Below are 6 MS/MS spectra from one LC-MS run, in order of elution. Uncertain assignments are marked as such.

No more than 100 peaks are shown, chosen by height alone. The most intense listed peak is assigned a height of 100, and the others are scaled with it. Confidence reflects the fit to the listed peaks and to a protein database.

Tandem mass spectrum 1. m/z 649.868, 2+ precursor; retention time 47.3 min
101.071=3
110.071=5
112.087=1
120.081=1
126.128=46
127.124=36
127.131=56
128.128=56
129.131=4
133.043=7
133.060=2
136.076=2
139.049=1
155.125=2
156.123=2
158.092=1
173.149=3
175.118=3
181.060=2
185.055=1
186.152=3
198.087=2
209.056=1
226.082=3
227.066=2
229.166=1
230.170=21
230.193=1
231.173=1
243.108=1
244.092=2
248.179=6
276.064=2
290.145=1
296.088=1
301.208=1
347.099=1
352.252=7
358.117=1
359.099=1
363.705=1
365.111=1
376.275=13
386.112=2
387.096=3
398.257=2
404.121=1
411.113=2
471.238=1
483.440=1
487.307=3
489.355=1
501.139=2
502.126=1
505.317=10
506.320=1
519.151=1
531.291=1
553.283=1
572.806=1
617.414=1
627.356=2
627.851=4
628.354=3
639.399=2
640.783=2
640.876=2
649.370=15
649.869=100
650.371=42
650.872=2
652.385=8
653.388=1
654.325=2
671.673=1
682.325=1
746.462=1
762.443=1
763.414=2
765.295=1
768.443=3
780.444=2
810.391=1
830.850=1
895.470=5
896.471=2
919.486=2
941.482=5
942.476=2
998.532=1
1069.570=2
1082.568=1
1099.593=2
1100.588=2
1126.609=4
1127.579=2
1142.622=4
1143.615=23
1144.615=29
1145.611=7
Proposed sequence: (tmt)-ATEEQLK(tmt), carrying a sodium ion in place of a proton (+21.982 Da) at an undetermined site - about even, 40%
Annotation:
precursor(2+): 649.87
reporter: 128.13
reporter: 127.13
reporter: 126.13
precursor(2+) M+1: 650.37
reporter: 127.12
whole tag: 230.17
y1: 376.28
reporter: 129.13
y4: 768.44
imm Q: 101.07
precursor-H2O(2+): 640.88
a4: 654.33
precursor(2+) M+2: 650.87
b3: 531.29
b1: 301.21
y6: 998.53
y2: 489.36
b5: 810.39
whole tag M+1: 231.17
b4: 682.33
y3: 617.41

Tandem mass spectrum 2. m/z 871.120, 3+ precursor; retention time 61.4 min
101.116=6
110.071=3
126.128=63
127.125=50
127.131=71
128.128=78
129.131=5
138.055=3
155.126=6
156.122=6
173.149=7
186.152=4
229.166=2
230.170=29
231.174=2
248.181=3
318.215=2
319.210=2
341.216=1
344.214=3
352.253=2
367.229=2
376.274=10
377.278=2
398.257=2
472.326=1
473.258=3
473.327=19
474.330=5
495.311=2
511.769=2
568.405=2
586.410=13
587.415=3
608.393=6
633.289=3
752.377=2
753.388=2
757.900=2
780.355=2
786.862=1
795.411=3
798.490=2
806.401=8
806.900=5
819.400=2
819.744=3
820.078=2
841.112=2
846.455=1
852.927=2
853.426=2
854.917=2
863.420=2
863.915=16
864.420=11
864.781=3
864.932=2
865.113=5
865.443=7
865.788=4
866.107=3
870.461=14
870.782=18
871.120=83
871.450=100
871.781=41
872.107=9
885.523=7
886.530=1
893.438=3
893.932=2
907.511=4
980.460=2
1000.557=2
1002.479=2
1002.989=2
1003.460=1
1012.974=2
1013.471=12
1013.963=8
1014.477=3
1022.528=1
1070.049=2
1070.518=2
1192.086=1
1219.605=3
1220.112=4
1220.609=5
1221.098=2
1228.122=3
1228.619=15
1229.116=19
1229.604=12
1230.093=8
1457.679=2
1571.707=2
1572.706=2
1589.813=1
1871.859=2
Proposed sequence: (tmt)-NEC(cam)FLSHK(tmt)DDSPDLPK(tmt) with a sodium ion in place of a proton (+21.982 Da) (unlocalised) - highly likely, 90%
Annotation:
precursor(3+) M+1: 871.45
precursor(3+): 871.12
reporter: 128.13
reporter: 127.13
reporter: 126.13
reporter: 127.13
precursor(3+) M+2: 871.78
whole tag: 230.17
y2: 473.33
b10(2+): 863.92
y3: 586.41
b13(2+): 1013.47
b10(2+) M+1: 864.42
y1: 376.27
precursor(3+) M+3: 872.11
a5: 865.44
y6: 885.52
reporter: 129.13
precursor-H2O(3+): 865.11
y2 M+1: 474.33
b2: 473.26
b1: 344.21
b5: 893.44
imm H: 110.07
y3 M+1: 587.42
b3: 633.29
b9(2+): 795.41
y5: 798.49
whole tag M+1: 231.17
b4: 780.36
y1 M+1: 377.28
y14(2+): 1070.05
b10-H2O(2+): 854.92
b6: 980.46
y7(2+): 511.77
y3-H2O: 568.41
y7: 1022.53
b9: 1589.81
y6 M+1: 886.53

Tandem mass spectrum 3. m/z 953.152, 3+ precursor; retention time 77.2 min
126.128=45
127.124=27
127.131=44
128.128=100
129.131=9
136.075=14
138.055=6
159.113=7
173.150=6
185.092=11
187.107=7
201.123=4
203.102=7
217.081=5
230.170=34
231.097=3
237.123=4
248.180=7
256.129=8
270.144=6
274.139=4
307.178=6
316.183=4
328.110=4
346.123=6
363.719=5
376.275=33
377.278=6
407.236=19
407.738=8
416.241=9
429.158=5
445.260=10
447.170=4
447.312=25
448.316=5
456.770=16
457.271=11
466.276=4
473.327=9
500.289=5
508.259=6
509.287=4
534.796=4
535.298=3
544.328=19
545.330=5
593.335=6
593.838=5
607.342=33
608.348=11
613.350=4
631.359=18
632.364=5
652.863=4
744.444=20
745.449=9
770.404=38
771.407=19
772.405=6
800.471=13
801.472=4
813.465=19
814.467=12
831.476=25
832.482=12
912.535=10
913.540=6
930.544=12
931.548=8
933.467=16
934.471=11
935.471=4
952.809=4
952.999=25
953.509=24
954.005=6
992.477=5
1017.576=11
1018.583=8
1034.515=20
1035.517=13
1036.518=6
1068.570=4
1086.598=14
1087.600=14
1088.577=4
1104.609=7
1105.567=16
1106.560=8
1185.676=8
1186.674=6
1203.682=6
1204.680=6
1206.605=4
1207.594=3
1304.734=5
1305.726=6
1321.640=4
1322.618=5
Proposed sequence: (tmt)-SQVSLSLSSVTTDDTATYYC(cam)AK(tmt) with an M+2 precursor - more likely than not, 70%; (tmt)-SQVSLSLSSVTSEDTATYYC(cam)AK(tmt) with an M+2 precursor - less likely, 20%
More than one sequence is compatible with the scan.
Annotation (top candidate):
reporter: 128.13
reporter: 126.13
reporter: 127.13
y4: 770.40
whole tag: 230.17
y1: 376.28
y3: 607.34
reporter: 127.12
b6: 831.48
y2: 447.31
b5: 744.44
y6: 1034.52
b3: 544.33
y4 M+1: 771.41
b6-H2O: 813.47
b4: 631.36
y5: 933.47
imm Y: 136.08
y6 M+1: 1035.52
b6 M+1: 832.48
b6-H2O M+1: 814.47
TT-H2O internal: 185.09
y5 M+1: 934.47
y3 M+1: 608.35
b2: 445.26
reporter: 129.13
b5 M+1: 745.45
SSV-H2O internal: 256.13
VS internal: 187.11
TT internal: 203.10
VS-CO internal: 159.11
y1 M+1: 377.28
y4 M+2: 772.41
y6 M+2: 1036.52
b4 M+1: 632.36
y2 M+1: 448.32
b3 M+1: 545.33
TD internal: 217.08
y8: 1206.61
y5 M+2: 935.47
b4-H2O: 613.35
SSV internal: 274.14
SL internal: 201.12

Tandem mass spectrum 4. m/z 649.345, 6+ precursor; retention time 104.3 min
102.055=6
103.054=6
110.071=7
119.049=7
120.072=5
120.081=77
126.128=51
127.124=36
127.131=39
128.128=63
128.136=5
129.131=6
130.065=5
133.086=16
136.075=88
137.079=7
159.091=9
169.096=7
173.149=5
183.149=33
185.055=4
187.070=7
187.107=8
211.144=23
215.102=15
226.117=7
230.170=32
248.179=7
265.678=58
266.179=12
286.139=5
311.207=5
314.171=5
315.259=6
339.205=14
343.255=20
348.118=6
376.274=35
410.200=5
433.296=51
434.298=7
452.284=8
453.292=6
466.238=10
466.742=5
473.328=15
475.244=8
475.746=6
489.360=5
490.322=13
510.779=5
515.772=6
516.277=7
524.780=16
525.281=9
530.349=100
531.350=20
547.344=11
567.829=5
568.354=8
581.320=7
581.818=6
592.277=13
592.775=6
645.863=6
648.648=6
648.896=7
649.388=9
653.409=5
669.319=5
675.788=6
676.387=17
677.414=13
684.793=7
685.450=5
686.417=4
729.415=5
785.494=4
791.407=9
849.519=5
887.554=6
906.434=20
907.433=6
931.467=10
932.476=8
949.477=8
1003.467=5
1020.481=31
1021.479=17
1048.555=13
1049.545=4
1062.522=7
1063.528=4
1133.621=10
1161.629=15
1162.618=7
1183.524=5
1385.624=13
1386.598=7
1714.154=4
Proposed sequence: (tmt)-IFGEDDNYSDVVDAAPPTRPGAGAGSVLPLFPGK(tmt) with an M+3 precursor - highly likely, 90%
Order not fixed by the main ion series: Y8-A22, G23-L28, P29-L30
Annotation:
y3: 530.35
imm Y: 136.08
imm F: 120.08
reporter: 128.13
y3(2+): 265.68
y2: 433.30
reporter: 126.13
reporter: 127.13
reporter: 127.12
y1: 376.27
LP-CO internal: 183.15
whole tag: 230.17
b7: 1020.48
LP internal: 211.14
b6: 906.43
y3 M+1: 531.35
b1: 343.26
b7 M+1: 1021.48
b4: 676.39
DV internal: 215.10
y4: 677.41
b2: 490.32
y3(2+) M+1: 266.18
b3: 547.34
b5: 791.41
SV internal: 187.11
GE internal: 187.07
AP internal: 169.10
y2 M+1: 434.30
imm Y M+1: 137.08
PGA internal: 226.12
reporter: 129.13
y6: 887.55
a1: 315.26
b6 M+1: 907.43
imm E: 102.06
b7-NH3: 1003.47
reporter: 128.14
DVV internal: 314.17
VDA internal: 286.14
y12(2+): 686.42

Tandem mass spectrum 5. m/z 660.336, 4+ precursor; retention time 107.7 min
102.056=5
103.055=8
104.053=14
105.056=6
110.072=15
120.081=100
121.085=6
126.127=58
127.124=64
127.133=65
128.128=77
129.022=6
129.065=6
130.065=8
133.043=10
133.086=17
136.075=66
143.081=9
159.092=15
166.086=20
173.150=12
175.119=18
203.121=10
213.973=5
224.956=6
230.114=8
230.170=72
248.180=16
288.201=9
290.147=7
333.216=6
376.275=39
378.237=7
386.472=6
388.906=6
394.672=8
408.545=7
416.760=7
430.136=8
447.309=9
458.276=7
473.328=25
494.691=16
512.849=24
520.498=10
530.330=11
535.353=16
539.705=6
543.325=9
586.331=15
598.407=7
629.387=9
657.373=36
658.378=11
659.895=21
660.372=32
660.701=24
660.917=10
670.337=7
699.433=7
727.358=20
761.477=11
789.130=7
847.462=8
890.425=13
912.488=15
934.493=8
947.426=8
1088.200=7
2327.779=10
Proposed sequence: (tmt)-DLQAIC(cam)GISC(cam)DELSSMVLELR - highly likely, 90%
Order not fixed by the main ion series: D1-L2, I5-L13, S15-M16, L18-E19
Annotation:
reporter: 128.13
whole tag: 230.17
reporter: 127.13
reporter: 127.12
reporter: 126.13
b4: 657.37
y1: 175.12
b3: 586.33
b6-H2O: 912.49
imm M: 104.05
b4 M+1: 658.38
y4: 530.33
imm C(cam): 133.04
y5: 629.39
y2: 288.20
y7: 847.46
y8: 934.49
b2: 458.28

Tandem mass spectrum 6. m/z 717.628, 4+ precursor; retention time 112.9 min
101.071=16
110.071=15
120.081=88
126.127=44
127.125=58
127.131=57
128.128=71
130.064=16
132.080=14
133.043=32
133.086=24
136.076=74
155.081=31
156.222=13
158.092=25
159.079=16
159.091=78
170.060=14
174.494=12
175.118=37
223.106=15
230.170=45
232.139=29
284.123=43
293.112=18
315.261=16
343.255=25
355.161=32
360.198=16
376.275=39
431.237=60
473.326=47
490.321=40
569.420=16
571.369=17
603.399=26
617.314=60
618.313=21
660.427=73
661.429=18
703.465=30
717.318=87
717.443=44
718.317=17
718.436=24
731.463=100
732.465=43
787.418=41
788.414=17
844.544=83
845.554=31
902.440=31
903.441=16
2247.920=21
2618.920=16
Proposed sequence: (tmt)-LFLGALPGEATSASFC(cam)LDGLWAQGR with an M+1 precursor - almost certain, 99%
Order not fixed by the main ion series: P7-L17, G19-L20
Annotation:
b5: 731.46
imm F: 120.08
b6: 844.54
imm W: 159.09
b4: 660.43
reporter: 128.13
y4: 431.24
y5: 617.31
reporter: 127.13
reporter: 127.13
whole tag: 230.17
reporter: 126.13
b5 M+1: 732.47
PGE internal: 284.12
y7: 787.42
b2: 490.32
y1: 175.12
imm C(cam): 133.04
PGEA internal: 355.16
b6 M+1: 845.55
PG internal: 155.08
y8: 902.44
a5: 703.47
y2: 232.14
b3: 603.40
b1: 343.26
y1-NH3: 158.09
y5 M+1: 618.31
b4 M+1: 661.43
y7 M+1: 788.41
imm Q: 101.07
y8 M+1: 903.44
a1: 315.26
y3: 360.20

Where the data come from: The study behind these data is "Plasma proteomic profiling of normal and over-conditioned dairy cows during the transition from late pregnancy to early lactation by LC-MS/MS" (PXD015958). Organism: Bos taurus. The study asks how the plasma proteome of dairy cows changes during the transition from late pregnancy to early lactation, and whether it differs between over-conditioned (high body condition score) and normal cows. Plasma from 5 cows per group at days -49, +7 and +21 relative to calving was measured by TMT 10plex quantitative proteomics, with a pooled internal standard in each plex. Recorded for this sample: strain: Holstein; material: blood plasma. Proteins were subjected to digestion with trypsin. Which instrument? Q Exactive Plus.